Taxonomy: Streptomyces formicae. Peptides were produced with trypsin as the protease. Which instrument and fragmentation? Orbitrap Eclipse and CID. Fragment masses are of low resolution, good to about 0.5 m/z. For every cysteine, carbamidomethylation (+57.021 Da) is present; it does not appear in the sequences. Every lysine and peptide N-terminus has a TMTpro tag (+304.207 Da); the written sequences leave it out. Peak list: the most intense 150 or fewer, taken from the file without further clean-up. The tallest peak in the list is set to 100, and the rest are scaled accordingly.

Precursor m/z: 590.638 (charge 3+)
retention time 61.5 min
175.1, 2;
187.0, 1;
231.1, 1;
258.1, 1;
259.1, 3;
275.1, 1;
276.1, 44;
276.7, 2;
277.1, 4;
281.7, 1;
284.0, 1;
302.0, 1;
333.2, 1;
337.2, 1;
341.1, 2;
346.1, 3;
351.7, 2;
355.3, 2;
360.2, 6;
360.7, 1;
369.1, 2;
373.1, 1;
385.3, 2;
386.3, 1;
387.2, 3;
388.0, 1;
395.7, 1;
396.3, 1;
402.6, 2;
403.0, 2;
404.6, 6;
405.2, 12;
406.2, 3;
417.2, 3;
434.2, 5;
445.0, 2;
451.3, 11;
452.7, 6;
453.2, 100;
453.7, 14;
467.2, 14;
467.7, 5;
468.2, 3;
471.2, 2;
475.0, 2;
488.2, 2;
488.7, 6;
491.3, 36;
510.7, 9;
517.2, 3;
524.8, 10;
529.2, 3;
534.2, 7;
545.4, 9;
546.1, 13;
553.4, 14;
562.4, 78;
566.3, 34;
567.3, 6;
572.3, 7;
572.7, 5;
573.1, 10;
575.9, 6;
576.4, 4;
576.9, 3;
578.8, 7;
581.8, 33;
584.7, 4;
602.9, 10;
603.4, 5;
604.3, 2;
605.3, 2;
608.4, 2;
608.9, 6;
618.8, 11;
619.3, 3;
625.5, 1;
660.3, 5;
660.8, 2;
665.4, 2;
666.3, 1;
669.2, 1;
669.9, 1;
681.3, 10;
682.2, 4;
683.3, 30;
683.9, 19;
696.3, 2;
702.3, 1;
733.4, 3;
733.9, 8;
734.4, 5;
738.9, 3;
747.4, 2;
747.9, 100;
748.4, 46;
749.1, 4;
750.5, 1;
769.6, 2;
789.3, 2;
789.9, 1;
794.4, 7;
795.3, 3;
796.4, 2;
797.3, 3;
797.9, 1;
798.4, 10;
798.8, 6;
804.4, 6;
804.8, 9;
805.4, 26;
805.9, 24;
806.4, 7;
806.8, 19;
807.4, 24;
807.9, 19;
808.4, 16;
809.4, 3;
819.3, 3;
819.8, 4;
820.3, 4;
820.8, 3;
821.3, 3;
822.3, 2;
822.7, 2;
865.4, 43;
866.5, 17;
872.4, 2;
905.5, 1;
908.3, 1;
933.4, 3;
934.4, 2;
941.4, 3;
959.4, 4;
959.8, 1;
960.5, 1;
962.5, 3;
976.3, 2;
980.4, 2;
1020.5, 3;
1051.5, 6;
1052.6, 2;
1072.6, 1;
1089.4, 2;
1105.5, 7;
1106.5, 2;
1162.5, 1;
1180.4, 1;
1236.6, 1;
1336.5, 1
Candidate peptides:
1) REEADALFEETR (firm, 99%)
Calculated mass: 1768.8916 Da
Explained intensity: 45%
Cleavages seen: 9 of 11
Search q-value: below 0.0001
Precursor neutral mass: 1768.892 Da
Residues the ladder does not order: R1-E3
Annotation:
y_1 175.1
y_2 276.1
y_3 405.2
y_3 isotope 406.2
b_5^2+ 453.2
b_6^2+ 488.7
y_4 534.2
b_7^2+ 545.4
a_2 562.4
y_10-18^2+ 581.8
b_8^2+ 618.8
y_5 681.3
y_5 isotope 682.2
b_9^2+ 683.3
b_10^2+ 747.9
y_6 794.4
y_6 isotope 795.3
b_11^2+ 798.4
y_7 865.4
y_7 isotope 866.5
b_6 976.3
y_8 980.4
y_9 1051.5
y_9 isotope 1052.6